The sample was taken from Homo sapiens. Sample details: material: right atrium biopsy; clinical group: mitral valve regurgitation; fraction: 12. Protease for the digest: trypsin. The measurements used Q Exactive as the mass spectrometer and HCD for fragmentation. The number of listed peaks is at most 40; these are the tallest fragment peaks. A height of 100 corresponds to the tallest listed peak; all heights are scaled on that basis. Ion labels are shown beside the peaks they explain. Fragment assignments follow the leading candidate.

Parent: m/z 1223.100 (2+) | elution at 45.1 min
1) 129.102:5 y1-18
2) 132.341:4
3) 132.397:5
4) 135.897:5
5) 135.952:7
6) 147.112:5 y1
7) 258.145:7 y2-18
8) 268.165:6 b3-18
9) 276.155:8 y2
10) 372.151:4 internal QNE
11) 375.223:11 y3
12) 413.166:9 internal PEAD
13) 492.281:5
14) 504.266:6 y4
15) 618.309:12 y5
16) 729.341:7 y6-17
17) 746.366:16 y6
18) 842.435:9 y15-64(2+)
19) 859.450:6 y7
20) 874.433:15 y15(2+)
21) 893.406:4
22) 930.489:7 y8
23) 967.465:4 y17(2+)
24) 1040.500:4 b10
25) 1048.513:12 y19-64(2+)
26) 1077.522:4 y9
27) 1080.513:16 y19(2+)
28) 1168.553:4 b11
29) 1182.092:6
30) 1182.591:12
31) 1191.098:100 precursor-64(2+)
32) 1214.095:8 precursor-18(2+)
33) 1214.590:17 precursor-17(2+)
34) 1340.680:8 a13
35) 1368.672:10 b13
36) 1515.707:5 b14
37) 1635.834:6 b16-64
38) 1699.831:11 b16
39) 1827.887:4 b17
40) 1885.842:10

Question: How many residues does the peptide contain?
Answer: A total of 22 residues.

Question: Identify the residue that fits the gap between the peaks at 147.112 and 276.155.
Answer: The gap equals 129.043 and corresponds to glutamate (E), which has a residue mass of 129.043.

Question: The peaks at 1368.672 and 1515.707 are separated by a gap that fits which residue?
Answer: The interval measures 147.035 and matches methionine (M) with oxidation, residue mass 147.035.

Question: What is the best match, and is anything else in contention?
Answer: ATLPEADGERQSIM[Oxidation]AIQNEVEK (99%)

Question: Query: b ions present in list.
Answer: b10, b11, b13, b14, b16 and b17.

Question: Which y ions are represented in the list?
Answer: y1, y2, y3, y4, y5, y6, y7, y8, y9, y15, y17 and y19.

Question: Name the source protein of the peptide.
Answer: Alpha-actinin-2 (ACTN2, P35609), residues 563 to 584.

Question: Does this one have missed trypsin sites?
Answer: Number missed: 1, directly after R10.